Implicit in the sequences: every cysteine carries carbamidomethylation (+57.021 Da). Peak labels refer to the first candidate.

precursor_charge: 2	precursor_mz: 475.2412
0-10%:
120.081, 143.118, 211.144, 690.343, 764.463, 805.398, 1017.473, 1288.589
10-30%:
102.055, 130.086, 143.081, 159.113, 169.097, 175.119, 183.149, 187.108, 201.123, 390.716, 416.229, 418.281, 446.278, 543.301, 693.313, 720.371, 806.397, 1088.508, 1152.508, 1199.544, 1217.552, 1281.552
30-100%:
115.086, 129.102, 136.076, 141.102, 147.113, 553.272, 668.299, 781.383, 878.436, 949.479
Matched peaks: 175.119 (y1+ +R); 553.272 (y4+ +SYQ); 668.299 (y5+ +D); 781.383 (y6+ +L); 878.436 (y7+ +P); 169.097 (b2+ +AP); 141.102 (a2+); 949.479 (p+); 183.149 (internal PL-CO); 211.144 (internal PL); 136.076 (imm Y)
Peptide: APLDSYQR, probability 0.99
Mods: none; Precursor mass error: +1.4 ppm; Share of listed intensity explained: 50%; Backbone bonds with an ion: 5 of 7; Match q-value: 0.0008; Protein: Zinc finger CCCH domain-containing protein 41 isoform X1 (LOC107786331, A0A1S3ZG56); Location: 97-104

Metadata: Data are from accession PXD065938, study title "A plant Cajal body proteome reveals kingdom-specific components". Taxon: Nicotiana benthamiana. Experimental condition: material: leaf nuclear fractions and isolated Cajal bodies; extract: fluorescence-activated sorted nuclei and particles, crosslink reversed; method: label-free, Orbitrap Exploris 480, top20 HCD; pooled peak list. The digesting enzyme was trypsin. Note that fragments of known charge are reported as if singly charged.